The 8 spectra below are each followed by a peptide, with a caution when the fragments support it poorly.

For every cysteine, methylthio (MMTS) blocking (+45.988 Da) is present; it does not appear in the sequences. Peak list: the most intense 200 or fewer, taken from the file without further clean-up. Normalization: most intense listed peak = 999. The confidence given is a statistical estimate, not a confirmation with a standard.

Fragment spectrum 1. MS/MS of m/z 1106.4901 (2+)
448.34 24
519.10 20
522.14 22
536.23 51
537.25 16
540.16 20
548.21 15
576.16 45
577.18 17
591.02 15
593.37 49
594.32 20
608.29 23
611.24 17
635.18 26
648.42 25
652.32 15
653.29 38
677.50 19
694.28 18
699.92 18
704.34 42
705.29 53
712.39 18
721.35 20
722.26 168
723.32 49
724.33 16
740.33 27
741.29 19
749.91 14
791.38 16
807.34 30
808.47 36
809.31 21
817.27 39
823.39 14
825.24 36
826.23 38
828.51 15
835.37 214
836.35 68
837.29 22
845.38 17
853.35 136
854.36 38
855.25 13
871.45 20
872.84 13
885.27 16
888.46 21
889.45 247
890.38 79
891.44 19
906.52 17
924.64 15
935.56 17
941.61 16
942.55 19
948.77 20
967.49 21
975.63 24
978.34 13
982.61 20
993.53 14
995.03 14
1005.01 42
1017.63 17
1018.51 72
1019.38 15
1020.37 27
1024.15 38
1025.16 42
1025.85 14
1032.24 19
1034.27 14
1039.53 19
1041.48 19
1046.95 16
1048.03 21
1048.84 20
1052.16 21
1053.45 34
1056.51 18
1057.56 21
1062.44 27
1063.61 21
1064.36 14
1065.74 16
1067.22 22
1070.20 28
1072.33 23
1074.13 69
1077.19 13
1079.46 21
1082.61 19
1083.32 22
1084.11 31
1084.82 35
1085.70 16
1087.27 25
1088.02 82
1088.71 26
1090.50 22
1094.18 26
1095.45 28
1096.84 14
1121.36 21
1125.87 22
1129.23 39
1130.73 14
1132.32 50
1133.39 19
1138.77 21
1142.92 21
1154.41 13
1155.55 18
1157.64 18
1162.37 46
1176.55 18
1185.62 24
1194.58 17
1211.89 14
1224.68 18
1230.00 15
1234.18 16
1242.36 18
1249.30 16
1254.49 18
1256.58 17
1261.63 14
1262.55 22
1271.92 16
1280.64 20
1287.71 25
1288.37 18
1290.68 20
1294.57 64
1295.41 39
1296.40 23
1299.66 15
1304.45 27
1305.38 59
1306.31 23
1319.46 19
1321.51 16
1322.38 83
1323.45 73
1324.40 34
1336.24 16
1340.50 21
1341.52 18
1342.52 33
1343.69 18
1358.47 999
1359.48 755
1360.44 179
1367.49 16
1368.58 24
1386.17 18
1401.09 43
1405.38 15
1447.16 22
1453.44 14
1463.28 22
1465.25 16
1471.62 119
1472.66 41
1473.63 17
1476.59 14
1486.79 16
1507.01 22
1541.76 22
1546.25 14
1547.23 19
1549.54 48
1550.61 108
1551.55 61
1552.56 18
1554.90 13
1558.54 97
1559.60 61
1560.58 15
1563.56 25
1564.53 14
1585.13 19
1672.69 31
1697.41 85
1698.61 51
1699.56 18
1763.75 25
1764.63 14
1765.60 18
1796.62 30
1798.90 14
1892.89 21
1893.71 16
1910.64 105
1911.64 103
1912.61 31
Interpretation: CGFGELSLPENEPGSSIM[Oxidation]PGK with an M+1 precursor
Confidence in the match: likely, 80%
Other contenders: CGFGELSLPEN[Deamidated]EPGSSIM[Oxidation]PGK (long shot, 15%)
The 1 Da shift has two readings: isotope or deamidation.
From protein: fumarate hydratase (BEMITA_LOCUS5487, A0A7S5HFZ5); Residues: 343-363; Organism: Bemisia tabaci
Peaks accounted for for the first candidate:
b5-H2O	522.14
b5	540.16
b6-H2O	635.18
y6	648.42
b7-H2O	722.26
b7-H2O iso1	723.32
b7	740.33
a8	825.24
b8-H2O	835.37
b8	853.35
b8 iso1	854.36
y9	889.45
y9 iso1	890.38
y10	1018.51
y10 iso1	1019.38
b10	1079.46
y11	1132.32
y11 iso1	1133.39
b12-H2O	1304.45
b12-NH3	1305.38
b12-NH3 iso1	1306.31
b12	1322.38
b12 iso1	1323.45
y13-H2O	1340.50
y13	1358.47
y13 iso1	1359.48
y14	1471.62
y14 iso1	1472.66
y15	1558.54
y15 iso1	1559.60
b15	1563.56
b15 iso1	1564.53
b17	1763.75
b17 iso1	1764.63
b18	1910.64
b18 iso1	1911.64

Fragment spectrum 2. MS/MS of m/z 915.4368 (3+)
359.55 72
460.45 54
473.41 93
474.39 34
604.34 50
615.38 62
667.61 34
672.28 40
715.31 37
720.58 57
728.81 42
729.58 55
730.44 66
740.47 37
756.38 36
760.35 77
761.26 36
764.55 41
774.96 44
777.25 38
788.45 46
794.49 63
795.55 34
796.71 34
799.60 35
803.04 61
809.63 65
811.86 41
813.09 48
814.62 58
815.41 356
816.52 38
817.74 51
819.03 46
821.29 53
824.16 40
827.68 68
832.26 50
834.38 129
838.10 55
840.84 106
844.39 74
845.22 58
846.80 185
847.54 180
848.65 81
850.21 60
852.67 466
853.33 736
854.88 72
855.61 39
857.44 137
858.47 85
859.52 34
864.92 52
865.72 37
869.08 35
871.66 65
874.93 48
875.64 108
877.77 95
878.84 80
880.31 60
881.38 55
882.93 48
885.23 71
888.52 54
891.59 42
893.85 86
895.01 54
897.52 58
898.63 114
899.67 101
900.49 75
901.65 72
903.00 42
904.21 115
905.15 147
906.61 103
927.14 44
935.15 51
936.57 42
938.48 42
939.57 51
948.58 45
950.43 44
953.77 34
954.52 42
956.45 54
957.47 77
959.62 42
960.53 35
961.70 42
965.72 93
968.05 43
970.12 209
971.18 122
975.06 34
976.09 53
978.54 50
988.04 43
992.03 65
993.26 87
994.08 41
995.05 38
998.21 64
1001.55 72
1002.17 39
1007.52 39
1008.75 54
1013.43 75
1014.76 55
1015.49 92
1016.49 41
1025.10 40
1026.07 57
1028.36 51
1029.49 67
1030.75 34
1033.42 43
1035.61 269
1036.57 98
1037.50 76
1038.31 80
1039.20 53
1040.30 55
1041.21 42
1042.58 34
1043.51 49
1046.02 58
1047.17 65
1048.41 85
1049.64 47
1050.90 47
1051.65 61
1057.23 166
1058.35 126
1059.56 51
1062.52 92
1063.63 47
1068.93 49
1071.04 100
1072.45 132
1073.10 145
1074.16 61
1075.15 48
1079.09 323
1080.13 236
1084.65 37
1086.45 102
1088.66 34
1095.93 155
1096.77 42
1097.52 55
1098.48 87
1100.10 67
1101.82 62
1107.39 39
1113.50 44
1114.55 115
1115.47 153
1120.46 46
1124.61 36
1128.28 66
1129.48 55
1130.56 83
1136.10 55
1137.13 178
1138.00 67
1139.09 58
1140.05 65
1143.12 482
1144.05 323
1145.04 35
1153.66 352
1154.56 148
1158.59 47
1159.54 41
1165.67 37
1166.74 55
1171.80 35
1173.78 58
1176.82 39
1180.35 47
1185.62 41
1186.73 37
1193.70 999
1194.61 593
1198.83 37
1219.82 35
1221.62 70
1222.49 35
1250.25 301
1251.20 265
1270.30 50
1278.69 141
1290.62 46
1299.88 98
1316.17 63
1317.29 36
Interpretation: NMITGASMMDGAILVVAATDGVMPQTK with a sodium ion in place of a proton (+21.982 Da); the site is not settled
Confidence in the match: very likely, 90%
From protein: Elongation factor Tu (BEMITA_LOCUS9145, A0A9P0F3I3); Residues: 143-169; Organism: Bemisia tabaci
Peaks accounted for:
y4	473.41
y4 iso1	474.39
y5	604.34
y7	760.35
y7 iso1	761.26
y8-H2O	857.44
y8-H2O iso1	858.47
y19 2+	970.12
b20 2+	993.26
y20 2+	1035.61
b22 2+	1071.04
y21 2+	1079.09
y22 2+	1114.55
y23 2+	1143.12
y24 2+	1193.70
y25 2+	1250.25
b26 2+	1299.88

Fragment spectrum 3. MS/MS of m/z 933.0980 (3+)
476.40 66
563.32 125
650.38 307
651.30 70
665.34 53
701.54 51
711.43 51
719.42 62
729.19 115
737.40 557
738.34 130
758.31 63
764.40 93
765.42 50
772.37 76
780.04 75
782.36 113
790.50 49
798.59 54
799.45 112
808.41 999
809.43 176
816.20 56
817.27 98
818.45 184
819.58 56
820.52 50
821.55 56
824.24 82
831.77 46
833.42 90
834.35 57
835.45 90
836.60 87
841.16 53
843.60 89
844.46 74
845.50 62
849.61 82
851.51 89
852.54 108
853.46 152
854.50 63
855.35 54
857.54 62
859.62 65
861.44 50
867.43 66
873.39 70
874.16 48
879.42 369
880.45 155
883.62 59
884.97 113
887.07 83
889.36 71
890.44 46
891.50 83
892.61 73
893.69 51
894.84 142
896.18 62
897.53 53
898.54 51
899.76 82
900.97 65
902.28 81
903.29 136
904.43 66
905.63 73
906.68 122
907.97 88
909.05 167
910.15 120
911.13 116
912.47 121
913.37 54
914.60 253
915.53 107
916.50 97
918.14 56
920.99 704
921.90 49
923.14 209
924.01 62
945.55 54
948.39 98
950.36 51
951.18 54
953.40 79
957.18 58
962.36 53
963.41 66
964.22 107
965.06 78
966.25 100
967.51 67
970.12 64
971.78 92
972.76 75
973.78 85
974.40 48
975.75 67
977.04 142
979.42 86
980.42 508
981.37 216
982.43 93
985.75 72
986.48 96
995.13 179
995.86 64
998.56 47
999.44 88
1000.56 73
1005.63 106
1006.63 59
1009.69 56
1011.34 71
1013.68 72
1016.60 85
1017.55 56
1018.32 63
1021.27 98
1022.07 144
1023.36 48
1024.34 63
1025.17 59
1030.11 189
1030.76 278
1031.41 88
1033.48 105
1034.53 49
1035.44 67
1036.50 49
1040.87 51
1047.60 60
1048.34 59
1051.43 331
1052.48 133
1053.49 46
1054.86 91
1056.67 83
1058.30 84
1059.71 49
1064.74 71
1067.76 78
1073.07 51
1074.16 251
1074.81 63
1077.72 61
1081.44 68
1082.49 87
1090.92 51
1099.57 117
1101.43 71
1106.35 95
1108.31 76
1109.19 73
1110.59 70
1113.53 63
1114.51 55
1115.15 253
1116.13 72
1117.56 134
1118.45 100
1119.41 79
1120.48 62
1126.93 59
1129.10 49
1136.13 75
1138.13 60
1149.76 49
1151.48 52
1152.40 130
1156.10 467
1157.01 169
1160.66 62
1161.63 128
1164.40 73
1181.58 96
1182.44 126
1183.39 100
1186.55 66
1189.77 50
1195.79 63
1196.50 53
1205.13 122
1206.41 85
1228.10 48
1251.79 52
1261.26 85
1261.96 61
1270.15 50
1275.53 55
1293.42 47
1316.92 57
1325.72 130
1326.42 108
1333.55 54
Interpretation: EKLCYVALDFEQEMATAASSSSLEK with an M+1 precursor
Confidence in the match: very likely, 95%
Share of listed intensity explained: 28%
Peaks accounted for:
y5	563.32
y6	650.38
y6 iso1	651.30
y7	737.40
y7 iso1	738.34
b6-H2O	764.40
b6	782.36
y8	808.41
y8 iso1	809.43
b7	853.46
b7 iso1	854.50
y9	879.42
y9 iso1	880.45
b15 2+	909.05
y10	980.42
y10 iso1	981.37
b17 2+	995.13
b18 2+	1030.76
y11-H2O	1033.48
y11	1051.43
y11 iso1	1052.48
b19 2+	1074.16
b9	1081.44
b20 2+	1117.56
b23 2+ or y23-H2O 2+	1261.26

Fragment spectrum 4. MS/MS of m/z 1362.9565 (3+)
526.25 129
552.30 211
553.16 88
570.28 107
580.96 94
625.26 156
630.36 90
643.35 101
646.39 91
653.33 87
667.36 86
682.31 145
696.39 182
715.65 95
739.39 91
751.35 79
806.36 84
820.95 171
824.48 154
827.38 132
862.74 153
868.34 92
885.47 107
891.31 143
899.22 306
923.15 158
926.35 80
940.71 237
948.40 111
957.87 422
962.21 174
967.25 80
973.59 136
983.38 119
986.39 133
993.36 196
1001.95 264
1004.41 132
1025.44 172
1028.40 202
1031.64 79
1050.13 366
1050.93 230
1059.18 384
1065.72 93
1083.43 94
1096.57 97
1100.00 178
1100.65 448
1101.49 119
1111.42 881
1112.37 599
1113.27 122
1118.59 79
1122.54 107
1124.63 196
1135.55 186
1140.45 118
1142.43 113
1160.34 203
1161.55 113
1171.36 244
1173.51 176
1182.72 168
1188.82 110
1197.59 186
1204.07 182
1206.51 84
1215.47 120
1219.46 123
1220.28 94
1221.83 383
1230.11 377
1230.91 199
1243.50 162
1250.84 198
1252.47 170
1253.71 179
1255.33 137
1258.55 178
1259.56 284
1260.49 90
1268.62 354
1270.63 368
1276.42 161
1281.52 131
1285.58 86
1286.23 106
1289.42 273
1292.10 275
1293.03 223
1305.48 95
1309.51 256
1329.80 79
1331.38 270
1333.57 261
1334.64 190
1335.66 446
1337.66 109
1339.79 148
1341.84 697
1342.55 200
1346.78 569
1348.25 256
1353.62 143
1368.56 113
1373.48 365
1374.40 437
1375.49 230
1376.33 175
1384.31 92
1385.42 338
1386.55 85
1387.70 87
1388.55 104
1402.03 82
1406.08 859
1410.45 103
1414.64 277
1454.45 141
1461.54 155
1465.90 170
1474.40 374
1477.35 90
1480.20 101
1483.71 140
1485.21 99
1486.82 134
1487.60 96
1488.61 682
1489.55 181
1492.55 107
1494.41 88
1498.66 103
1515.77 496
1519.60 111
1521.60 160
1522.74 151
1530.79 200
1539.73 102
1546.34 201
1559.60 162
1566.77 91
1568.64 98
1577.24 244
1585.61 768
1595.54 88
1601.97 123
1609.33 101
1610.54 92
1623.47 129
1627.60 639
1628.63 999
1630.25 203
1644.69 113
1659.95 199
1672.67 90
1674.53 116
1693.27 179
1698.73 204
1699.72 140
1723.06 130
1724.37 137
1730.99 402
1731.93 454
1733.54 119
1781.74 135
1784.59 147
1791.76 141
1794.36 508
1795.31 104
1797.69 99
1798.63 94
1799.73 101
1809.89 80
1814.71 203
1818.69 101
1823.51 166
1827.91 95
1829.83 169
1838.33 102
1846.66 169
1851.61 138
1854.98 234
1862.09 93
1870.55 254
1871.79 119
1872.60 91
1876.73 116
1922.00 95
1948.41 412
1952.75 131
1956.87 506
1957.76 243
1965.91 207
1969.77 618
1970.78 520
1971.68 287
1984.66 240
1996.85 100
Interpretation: SLGQNPTEAELQDMINEVDADGN[Deamidated]GTIDFPEFLTM[Oxidation]MAR
Confidence in the match: long shot, 30%
Other contenders: SLGQN[Deamidated]PTEAELQDMINEVDADGNGTIDFPEFLTM[Oxidation]MAR (long shot, 25%); SLGQ[Deamidated]NPTEAELQDMINEVDADGNGTIDFPEFLTM[Oxidation]MAR (long shot, 15%)
Same sequence; the site is what is uncertain.
Peaks accounted for for the first candidate:
y5	625.26
b8	827.38
y7	885.47
y18 2+	1001.95
y19 2+	1059.18
y9	1111.42
y9 iso1	1112.37
b11	1140.45
y21 2+	1173.51
b23 2+	1221.83
y10	1258.55
b12	1268.62
y11	1373.48
b27-H2O 2+	1406.08
y26 2+	1474.40
b28 2+	1488.61
y27 2+	1530.79
b15	1627.60
y14	1644.69
y32 2+	1794.36
b36 2+	1956.87
b18	1969.77
b18 iso1	1970.78

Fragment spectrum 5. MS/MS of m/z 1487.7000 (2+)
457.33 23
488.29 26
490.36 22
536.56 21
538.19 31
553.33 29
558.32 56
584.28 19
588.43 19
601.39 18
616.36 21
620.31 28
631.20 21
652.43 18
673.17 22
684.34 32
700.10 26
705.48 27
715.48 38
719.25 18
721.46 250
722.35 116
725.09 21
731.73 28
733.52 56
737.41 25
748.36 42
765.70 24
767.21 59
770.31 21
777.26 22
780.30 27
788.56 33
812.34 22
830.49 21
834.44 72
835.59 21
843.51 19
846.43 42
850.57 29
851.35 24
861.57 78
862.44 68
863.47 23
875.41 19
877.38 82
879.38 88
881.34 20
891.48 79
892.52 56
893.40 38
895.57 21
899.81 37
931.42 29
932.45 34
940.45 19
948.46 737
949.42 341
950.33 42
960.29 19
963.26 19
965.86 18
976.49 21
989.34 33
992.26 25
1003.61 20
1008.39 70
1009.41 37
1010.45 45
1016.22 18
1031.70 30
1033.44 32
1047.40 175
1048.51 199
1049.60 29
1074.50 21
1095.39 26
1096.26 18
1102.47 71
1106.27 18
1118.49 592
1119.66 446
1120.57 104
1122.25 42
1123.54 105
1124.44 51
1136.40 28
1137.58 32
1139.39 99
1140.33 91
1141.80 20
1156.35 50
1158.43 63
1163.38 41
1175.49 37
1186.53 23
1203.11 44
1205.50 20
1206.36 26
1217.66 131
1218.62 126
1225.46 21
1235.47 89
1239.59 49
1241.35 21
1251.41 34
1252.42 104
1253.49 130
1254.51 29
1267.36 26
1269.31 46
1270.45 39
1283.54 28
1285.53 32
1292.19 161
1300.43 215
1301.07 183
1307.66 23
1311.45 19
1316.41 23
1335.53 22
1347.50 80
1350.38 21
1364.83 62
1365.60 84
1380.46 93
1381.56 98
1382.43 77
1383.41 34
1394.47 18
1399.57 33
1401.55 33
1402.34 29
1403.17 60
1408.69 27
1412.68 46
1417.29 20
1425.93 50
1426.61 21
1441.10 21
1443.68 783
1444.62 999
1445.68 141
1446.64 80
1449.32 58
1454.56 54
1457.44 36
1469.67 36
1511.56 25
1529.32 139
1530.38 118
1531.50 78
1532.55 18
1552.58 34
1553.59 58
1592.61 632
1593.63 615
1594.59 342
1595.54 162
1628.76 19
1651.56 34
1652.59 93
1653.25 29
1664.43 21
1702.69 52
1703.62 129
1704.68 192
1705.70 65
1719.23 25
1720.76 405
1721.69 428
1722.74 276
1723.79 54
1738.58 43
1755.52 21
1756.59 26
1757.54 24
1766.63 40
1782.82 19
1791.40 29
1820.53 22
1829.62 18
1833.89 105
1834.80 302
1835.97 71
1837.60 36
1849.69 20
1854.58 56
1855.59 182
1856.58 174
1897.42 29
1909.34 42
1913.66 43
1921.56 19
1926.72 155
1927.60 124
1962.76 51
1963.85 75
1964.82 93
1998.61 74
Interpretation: LMEPVYQ[Deamidated]CEIQCPEVAVGGIYGVLNR with an M+1 precursor
Confidence in the match: toss-up, 50%
Other contenders: LMEPVYQCEIQ[Deamidated]CPEVAVGGIYGVLNR with an M+1 precursor (long shot, 20%); LMEPVYQCEIQCPEVAVGGIYGVLNR with an M+2 precursor (long shot, 15%)
The 1 Da shift has two readings: isotope or deamidation.
From protein: Elongation factor 2 (BEMITA_LOCUS321, A0A7S5LK64); Residues: 726-751; Organism: Bemisia tabaci
Peaks accounted for for the first candidate:
y5	558.32
y6	721.46
y8	891.48
y8 iso1	892.52
y9-NH3	931.42
y9	948.46
y9 iso1	949.42
y10	1047.40
y11	1118.49
y11 iso1	1119.66
b9-H2O	1122.25
b9	1140.33
y12	1217.66
y12 iso1	1218.62
a10	1225.46
b10-H2O	1235.47
b10	1253.49
b10 iso1	1254.51
y23 2+	1300.43
b11	1381.56
b11 iso1	1382.43
y14	1443.68
y15	1592.61
y15 iso1	1593.63
y16-H2O	1702.69
y16-NH3	1703.62
y16	1720.76
y16 iso1	1721.69
b14-H2O	1738.58
b14	1756.59
b14 iso1	1757.54
y17	1833.89
b15-H2O	1837.60
b15	1855.59
b15 iso1	1856.58
b16	1926.72
b16 iso1	1927.60

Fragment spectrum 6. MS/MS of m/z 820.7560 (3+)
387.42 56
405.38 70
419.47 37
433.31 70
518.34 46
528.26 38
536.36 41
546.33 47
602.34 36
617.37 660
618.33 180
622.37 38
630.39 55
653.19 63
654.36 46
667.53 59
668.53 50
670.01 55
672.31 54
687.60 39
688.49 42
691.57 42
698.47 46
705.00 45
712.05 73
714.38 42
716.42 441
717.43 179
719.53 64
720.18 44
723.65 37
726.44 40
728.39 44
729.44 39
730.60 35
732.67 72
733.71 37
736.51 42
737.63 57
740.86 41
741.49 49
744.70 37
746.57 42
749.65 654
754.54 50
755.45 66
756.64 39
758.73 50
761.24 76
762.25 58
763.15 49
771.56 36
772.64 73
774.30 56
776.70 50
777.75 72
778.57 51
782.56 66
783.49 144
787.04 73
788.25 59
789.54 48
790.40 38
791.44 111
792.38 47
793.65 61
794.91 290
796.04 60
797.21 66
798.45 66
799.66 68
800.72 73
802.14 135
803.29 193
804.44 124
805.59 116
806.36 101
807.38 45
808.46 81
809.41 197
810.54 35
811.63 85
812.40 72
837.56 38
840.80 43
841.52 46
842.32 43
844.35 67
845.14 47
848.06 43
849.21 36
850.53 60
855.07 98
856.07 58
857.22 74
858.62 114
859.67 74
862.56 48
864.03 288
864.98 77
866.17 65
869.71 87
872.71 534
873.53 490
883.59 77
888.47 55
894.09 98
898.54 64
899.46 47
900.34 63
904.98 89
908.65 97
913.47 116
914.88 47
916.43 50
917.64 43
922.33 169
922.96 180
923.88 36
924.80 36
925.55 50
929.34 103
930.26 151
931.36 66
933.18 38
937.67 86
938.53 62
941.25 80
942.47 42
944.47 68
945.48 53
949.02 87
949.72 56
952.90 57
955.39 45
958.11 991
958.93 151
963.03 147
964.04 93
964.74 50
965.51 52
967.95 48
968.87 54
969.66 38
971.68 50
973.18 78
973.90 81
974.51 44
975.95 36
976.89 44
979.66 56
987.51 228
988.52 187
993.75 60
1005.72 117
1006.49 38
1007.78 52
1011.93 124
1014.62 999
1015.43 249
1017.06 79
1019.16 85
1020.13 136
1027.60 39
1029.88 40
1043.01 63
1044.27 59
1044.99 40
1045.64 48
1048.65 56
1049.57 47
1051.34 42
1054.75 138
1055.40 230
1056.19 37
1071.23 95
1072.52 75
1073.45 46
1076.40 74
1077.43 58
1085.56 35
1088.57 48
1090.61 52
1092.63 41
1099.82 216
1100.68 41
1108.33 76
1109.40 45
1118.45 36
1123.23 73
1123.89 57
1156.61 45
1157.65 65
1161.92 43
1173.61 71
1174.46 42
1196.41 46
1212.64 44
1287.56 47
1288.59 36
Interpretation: FDGILGLGYDTISVDGVVPPIYK, carrying a sodium ion in place of a proton (+21.982 Da) at an undetermined site
Confidence in the match: very likely, 90%
From protein: Peptidase A1 domain-containing protein (BEMITA_LOCUS9366, A0A9P0AFT4); Residues: 177-199; Organism: Bemisia tabaci
Peaks accounted for:
b5	546.33
y5	617.37
y5 iso1	618.33
y6 or b7	716.42
b15 2+	794.91
b17-H2O 2+ or y16-H2O 2+	864.03
b18-H2O 2+	913.47
y17 2+	929.34
y18-H2O 2+	949.02
y18 2+	958.11
y9	987.51
y19-H2O 2+	1005.72
y19 2+	1014.62
b10-H2O	1055.40
y20 2+	1071.23
y21 2+	1099.82
y11	1173.61

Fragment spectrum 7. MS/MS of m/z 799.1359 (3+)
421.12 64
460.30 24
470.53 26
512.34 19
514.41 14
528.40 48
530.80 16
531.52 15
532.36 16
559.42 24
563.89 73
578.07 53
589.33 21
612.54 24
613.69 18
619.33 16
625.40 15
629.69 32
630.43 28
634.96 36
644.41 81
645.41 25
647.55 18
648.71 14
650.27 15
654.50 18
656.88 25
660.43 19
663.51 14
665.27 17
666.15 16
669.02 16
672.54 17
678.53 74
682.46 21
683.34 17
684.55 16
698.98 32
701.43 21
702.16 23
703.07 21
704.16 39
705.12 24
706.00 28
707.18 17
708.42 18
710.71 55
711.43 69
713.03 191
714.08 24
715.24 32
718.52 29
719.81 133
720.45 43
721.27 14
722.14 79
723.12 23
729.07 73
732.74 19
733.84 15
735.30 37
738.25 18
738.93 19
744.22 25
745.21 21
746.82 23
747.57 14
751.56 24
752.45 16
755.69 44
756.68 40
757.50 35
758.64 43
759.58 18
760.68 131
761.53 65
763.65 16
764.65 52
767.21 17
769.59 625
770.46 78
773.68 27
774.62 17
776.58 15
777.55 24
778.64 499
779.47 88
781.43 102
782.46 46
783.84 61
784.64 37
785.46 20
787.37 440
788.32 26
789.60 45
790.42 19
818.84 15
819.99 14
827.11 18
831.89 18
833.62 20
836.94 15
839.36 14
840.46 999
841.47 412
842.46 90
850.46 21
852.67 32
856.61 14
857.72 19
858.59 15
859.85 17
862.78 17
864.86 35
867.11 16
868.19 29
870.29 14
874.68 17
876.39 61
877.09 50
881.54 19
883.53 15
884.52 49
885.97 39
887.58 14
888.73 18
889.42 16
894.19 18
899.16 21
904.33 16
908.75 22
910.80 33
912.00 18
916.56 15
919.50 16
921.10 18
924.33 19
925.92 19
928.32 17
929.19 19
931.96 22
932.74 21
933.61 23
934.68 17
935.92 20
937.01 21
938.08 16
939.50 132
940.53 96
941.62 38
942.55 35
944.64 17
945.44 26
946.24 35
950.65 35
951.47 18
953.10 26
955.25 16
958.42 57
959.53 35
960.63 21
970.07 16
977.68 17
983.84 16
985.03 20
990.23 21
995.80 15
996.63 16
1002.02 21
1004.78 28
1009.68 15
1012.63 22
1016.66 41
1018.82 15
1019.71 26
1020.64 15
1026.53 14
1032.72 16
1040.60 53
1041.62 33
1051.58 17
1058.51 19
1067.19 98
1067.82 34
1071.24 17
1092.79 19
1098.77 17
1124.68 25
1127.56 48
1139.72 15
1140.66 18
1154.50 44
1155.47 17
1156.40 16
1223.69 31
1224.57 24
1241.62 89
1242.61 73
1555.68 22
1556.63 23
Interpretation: KAFIAIISNPVNSTVPIAAEVLK
Confidence in the match: near certain, 99%
Share of listed intensity explained: 37%; From protein: Malate dehydrogenase (BEMITA_LOCUS7551, A0A7S5HG64); Residues: 138-160; Organism: Bemisia tabaci
Peaks accounted for:
b4	460.30
y5	559.42
y6	630.43
b6	644.41
b6 iso1	645.41
y14 2+ or b14-H2O 2+	719.81
b15-H2O 2+	769.59
b15 2+	778.64
y8	840.46
y8 iso1	841.47
y9	939.50
b9	958.42
b9 iso1	959.53
y10	1040.60
y10 iso1	1041.62
y11	1127.56
y12	1241.62
y12 iso1	1242.61

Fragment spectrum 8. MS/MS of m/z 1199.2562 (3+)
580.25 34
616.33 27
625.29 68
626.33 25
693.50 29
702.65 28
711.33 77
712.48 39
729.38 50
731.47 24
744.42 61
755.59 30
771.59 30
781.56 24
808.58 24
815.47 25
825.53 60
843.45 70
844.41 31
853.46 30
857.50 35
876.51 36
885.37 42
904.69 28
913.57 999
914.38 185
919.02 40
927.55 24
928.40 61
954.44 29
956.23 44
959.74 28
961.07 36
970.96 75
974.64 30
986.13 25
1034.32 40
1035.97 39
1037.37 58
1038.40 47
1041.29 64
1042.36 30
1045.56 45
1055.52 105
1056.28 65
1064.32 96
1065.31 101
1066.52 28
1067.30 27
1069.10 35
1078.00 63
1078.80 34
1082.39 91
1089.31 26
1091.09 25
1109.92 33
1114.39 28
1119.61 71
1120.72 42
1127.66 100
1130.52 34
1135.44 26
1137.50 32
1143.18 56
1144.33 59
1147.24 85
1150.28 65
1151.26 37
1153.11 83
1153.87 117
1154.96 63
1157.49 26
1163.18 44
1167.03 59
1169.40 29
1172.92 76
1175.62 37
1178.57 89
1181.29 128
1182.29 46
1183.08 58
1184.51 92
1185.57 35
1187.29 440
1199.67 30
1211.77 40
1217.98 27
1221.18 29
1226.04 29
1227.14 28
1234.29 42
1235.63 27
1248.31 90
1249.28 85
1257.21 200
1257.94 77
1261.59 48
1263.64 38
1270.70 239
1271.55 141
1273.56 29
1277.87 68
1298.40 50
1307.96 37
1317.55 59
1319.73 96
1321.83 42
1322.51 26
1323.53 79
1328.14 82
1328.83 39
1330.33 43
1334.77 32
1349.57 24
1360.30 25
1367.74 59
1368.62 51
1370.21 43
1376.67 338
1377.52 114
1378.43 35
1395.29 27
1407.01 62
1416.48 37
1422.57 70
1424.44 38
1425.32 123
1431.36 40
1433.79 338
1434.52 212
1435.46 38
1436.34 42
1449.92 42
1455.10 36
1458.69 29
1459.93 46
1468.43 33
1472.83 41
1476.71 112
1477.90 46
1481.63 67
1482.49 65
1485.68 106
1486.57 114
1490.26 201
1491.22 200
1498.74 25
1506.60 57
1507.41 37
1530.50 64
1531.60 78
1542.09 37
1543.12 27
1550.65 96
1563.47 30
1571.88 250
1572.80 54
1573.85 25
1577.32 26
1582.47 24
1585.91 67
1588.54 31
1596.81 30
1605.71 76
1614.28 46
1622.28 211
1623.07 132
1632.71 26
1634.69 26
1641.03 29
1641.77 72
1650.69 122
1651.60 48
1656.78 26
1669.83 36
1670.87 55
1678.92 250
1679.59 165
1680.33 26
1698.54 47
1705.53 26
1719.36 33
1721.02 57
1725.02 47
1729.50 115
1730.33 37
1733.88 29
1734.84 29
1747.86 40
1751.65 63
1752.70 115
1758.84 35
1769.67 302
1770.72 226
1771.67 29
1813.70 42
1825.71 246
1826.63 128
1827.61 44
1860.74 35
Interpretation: HTLTYINPDTGKVTIDYRPVIDQTLDEAECK with an M+1 precursor
Confidence in the match: near certain, 99%
Share of listed intensity explained: 37%
Peaks accounted for:
b5	616.33
y5	625.29
y5 iso1	626.33
b6	729.38
b7	843.45
b7 iso1	844.41
y15 2+	913.57
y8	954.44
b9	1055.52
y9	1082.39
y19 2+	1127.66
b22-H2O 2+	1248.31
b22 2+	1257.21
y22 2+	1270.70
y23 2+	1328.14
y24 2+	1376.67
y25 2+	1433.79
b26-H2O 2+	1476.71
b26 2+	1485.68
y26 2+	1490.26
y13	1506.60
y13 iso1	1507.41
b27 2+	1550.65
y27 2+	1571.88
y28 2+	1622.28
b29 2+	1650.69
y29 2+	1678.92
y30 2+	1729.50
b16	1769.67
b16 iso1	1770.72
y15	1825.71
y15 iso1	1826.63

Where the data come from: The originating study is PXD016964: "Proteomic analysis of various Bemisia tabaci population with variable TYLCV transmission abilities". The biological material was derived from Bemisia tabaci. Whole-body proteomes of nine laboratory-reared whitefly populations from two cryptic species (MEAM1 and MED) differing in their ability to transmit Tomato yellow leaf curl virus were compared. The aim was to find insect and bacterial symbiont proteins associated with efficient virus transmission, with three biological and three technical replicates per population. Experimental condition: material: whole adult insects; medium: cotton seedlings. Proteolysis: trypsin. The spectra were recorded on LTQ Orbitrap Velos. The fragment scans are low resolution (about ±0.5 m/z).